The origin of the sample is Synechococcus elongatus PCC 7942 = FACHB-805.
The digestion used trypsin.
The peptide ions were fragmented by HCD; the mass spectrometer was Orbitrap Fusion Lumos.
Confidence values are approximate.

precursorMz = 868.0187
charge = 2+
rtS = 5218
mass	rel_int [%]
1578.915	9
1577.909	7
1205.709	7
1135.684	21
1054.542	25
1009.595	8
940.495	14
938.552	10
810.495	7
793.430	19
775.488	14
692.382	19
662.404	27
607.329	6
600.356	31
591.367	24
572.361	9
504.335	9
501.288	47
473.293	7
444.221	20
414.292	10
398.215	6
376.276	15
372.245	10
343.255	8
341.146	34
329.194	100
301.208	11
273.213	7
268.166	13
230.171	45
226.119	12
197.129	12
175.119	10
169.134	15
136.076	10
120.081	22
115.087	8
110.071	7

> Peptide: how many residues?
A total of 15 residues.

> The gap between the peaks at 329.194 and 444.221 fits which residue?
The residue mass of asparagine (N) with deamidation is 115.027, which matches the gap of 115.027.

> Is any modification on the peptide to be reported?
Yes. To report: a TMT 6/10/11-plex tag on the N-terminus and deamidation on N12.

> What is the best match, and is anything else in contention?
[+229.1629]-AAEVPILGVIVN[+0.9840]GPR, 99%

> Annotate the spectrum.
| m/z | ion |
|---|---|
| 329.19 | y3 |
| 501.29 | b3 |
| 230.17 | intact tag |
| 600.36 | b4 |
| 1135.68 | y11 |
| 444.22 | y4 |
| 169.13 | int. VP-CO |
| 197.13 | int. VP |
| 301.21 | b1 |
| 175.12 | y1 |
| 372.25 | b2 |
| 572.36 | a4 |
| 273.21 | a1 |
| 473.29 | a3 |
| 810.50 | b6 |

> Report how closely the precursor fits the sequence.
A theoretical m/z of 868.0194 puts the error at -0.8 ppm.

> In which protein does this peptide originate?
ATP-dependent dethiobiotin synthetase BioD (bioD, Q31SA7), residues 155 to 169.

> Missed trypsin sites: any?
There are none.

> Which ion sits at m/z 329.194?
m/z 329.194, ion y3, the last 3 residues (GPR), charge 1+.